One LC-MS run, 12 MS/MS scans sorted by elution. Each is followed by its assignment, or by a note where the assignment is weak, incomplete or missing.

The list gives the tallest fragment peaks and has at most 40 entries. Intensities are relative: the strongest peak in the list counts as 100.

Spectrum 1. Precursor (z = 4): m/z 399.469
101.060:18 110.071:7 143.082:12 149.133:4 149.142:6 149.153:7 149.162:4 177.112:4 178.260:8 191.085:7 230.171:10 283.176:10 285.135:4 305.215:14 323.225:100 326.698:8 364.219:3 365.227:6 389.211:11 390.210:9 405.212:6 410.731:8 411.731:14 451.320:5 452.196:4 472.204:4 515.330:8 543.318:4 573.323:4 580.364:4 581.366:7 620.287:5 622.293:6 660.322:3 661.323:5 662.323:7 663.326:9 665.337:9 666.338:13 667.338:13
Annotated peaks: no ion series assigned
First choice: not identified
Observed mass: 1593.847 Da

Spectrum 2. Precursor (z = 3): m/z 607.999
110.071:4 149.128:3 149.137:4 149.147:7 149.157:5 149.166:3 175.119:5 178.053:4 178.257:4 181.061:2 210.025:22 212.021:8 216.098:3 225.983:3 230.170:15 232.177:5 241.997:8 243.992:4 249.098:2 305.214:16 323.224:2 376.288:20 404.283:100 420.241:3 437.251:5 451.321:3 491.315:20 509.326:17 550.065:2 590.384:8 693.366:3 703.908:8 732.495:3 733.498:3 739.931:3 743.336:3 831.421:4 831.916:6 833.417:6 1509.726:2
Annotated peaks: y1 at 175.12, y3 at 437.25, b1 at 420.24, b7++ at 693.37, tag ion at 305.21
First choice: (+304.21)-DMTGK(+304.21)EDVYR
How sure: speculative
Other candidates: nothing close
Observed mass: 1820.975 Da

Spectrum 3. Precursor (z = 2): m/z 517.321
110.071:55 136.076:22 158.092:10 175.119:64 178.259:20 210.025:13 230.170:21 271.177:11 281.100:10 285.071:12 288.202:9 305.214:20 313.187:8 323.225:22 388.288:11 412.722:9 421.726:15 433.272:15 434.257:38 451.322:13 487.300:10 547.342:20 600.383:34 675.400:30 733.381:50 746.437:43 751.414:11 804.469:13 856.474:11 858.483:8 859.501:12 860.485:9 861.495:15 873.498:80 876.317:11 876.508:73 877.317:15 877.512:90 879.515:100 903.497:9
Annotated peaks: y1 at 175.12, y2 at 288.20, y6 at 600.38, b1 at 434.26, b4 at 675.40, b5 at 746.44, y1-NH3 at 158.09, y2-NH3 at 271.18, VAAA internal at 313.19, tag ion at 305.21
First choice: (+304.21)-EVAAAIR
How sure: tentative
Other candidates: nothing close
Observed mass: 1032.627 Da

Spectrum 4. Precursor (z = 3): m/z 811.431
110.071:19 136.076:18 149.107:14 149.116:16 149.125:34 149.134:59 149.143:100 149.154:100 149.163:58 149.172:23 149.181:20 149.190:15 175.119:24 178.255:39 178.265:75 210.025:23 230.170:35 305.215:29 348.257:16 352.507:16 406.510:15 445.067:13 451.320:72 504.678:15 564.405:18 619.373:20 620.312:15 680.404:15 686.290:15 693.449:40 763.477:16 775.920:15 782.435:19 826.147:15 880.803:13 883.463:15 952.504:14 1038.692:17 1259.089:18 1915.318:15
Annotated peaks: no ion series assigned
First choice: unknown
Observed mass: 2431.271 Da

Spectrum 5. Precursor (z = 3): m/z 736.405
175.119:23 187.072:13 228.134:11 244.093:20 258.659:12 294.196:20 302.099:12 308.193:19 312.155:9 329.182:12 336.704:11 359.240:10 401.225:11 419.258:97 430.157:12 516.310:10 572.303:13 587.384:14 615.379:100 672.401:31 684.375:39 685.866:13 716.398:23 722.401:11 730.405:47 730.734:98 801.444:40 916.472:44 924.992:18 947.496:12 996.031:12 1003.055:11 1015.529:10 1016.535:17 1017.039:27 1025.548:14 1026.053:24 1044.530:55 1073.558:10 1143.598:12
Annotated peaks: no ion series assigned
First choice: unidentified
Observed mass: 2206.193 Da

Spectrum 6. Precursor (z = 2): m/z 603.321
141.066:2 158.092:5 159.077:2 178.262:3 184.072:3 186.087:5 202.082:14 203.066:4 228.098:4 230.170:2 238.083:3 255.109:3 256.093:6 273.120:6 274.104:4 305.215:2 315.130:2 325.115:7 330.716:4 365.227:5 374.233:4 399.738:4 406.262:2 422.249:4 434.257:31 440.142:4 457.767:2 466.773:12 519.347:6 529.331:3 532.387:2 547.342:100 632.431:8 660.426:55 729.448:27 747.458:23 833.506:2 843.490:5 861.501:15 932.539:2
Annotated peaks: no ion series assigned
First choice: no peptide assigned
Observed mass: 1204.627 Da

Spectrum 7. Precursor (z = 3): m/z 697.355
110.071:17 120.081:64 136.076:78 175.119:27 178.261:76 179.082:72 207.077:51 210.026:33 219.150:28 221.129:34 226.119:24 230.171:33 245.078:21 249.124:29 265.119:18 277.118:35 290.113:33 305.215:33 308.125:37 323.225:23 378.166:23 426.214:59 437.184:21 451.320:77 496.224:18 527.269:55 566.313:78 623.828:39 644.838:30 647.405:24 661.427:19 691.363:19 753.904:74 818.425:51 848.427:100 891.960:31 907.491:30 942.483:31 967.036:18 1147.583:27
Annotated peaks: no ion series assigned
First choice: none found
Observed mass: 2089.043 Da

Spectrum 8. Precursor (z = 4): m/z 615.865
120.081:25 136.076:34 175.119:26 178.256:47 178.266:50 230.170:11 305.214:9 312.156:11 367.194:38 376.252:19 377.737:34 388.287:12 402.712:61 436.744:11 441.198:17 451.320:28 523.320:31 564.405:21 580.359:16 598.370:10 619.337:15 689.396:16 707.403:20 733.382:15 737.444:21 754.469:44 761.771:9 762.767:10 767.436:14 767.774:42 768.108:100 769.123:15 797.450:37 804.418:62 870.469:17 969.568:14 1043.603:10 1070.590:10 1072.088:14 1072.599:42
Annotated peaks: y1 at 175.12, y6 at 754.47, y6++ at 377.74, y14++ at 969.57, b1 at 376.25, b2 at 523.32, b4 at 707.40, b5 at 870.47, b9++ at 797.45, y6-NH3 at 737.44, b4-H2O at 689.40, PNVLR internal at 580.36, immonium F at 120.08, immonium Y at 136.08, tag ion at 305.21
First choice: (+304.21)-AFPSYFSK(+304.21)GIPNVLRR
How sure: good
Other candidates: nothing close
Observed mass: 2459.431 Da

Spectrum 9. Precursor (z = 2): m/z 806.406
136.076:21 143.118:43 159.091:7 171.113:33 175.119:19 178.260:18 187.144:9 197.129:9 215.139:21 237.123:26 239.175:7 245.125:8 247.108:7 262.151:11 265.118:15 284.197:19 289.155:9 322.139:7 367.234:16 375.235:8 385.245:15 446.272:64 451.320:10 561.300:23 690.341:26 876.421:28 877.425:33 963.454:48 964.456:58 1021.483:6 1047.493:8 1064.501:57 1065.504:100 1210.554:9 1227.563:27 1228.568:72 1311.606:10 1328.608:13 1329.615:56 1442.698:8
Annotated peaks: no ion series assigned
First choice: no confident match
Observed mass: 1610.797 Da

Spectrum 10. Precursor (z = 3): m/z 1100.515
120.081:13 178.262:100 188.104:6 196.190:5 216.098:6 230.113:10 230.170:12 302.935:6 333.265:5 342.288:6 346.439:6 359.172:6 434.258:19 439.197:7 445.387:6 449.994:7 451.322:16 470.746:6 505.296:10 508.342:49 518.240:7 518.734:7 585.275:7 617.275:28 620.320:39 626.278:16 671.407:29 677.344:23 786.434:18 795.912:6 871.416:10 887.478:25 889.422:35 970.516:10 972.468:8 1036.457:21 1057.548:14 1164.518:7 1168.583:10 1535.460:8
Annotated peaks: no ion series assigned
First choice: no reliable match
Observed mass: 3298.523 Da

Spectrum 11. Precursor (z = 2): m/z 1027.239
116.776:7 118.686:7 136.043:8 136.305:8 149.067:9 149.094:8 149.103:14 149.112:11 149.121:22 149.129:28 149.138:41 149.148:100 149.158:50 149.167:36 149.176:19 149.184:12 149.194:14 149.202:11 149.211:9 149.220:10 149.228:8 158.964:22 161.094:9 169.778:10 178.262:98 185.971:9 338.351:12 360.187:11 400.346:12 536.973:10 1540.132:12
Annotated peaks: no ion series assigned
First choice: no confident match
Observed mass: 2052.463 Da

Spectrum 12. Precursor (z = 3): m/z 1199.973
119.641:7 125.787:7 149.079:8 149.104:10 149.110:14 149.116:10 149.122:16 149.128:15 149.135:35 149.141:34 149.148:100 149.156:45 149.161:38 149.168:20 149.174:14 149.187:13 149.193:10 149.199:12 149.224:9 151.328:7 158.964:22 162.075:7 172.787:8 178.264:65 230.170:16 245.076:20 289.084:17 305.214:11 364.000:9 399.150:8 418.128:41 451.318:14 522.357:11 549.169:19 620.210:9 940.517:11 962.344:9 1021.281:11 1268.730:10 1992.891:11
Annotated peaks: y1 at 451.32, y2 at 522.36, b2 at 289.08, b3 at 418.13, b4 at 549.17, b5 at 620.21, tag ion at 305.21
First choice: (+42.01)-MDEMATTQISK(+304.21)DELDELK(+304.21)EAFAK(+304.21)
How sure: good
Other candidates: nothing close
Observed mass: 3596.897 Da

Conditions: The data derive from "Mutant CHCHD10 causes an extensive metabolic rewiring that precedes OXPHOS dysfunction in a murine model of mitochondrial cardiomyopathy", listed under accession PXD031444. Sample from Mus musculus. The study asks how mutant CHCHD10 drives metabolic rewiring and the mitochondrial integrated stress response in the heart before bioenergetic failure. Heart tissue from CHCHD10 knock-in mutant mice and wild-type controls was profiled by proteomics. The sample: material: heart. Proteins were cut into peptides with trypsin. Fragmentation: HCD; instrument: Orbitrap Fusion Lumos.